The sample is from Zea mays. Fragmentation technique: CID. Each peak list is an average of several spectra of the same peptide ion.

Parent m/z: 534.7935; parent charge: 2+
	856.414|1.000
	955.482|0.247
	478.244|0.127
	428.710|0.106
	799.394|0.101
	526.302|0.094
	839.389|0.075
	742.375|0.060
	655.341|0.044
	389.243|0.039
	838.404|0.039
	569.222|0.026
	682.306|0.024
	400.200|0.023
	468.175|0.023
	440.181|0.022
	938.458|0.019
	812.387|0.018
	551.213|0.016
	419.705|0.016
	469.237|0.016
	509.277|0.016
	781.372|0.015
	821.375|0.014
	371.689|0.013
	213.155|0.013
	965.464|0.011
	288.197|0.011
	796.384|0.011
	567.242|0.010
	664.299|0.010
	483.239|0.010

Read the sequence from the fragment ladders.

Precursor m/z 534.7935, charge 2+, neutral mass 1067.572 Da.

In the y series, reading runs from the C-terminus and begins at water plus a proton (19.018):
y2 288.197: +269.179 = perhaps L/I + R (order unknown)
y3 389.243: +101.046 = T
y4 526.302: +137.059 = H
y5 655.341: +129.039 = E
y6 742.375: +87.034 = S
y7 799.394: +57.019 = G
y8 856.414: +57.020 = G
y9 955.482: +99.068 = V
MH+ exceeds the last y ion by 113.10, corresponding to L/I

b ladder, starting at 1.007 for a proton, read from the N-terminus:
b2 213.155: +212.148 = perhaps L/I + V (order unknown)
b(n) 781.372: +568.217 = a stretch that the mass alone does not identify
Final b -> MH+ less water: 269.20 = perhaps L/I + R (order unknown)

Reading, N- to C-terminus: LVGGSEHT<269.179> (unresolved stretches are given as masses). Mass does not tell L from I, so L stands for either.

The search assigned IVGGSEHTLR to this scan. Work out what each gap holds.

- LR: calculated 269.185, observed 269.179
Calculated mass 1067.572 Da; observed 1067.572 Da.

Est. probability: 99%
Identified fragments:
| m/z | ion |
|---|---|
| 288.197 | y2 |
| 389.243 | y3 |
| 526.302 | y4 |
| 655.341 | y5 |
| 742.375 | y6 |
| 371.689 | y6(2+) |
| 799.394 | y7 |
| 400.200 | y7(2+) |
| 856.414 | y8 |
| 428.710 | y8(2+) |
| 955.482 | y9 |
| 478.244 | y9(2+) |
| 213.155 | b2 |
| 781.372 | b8 |
| 509.277 | y4-NH3 |
| 838.404 | y8-H2O |
| 839.389 | y8-NH3 |
| 419.705 | y8-H2O(2+) |
| 938.458 | y9-NH3 |
| 469.237 | y9-H2O(2+) |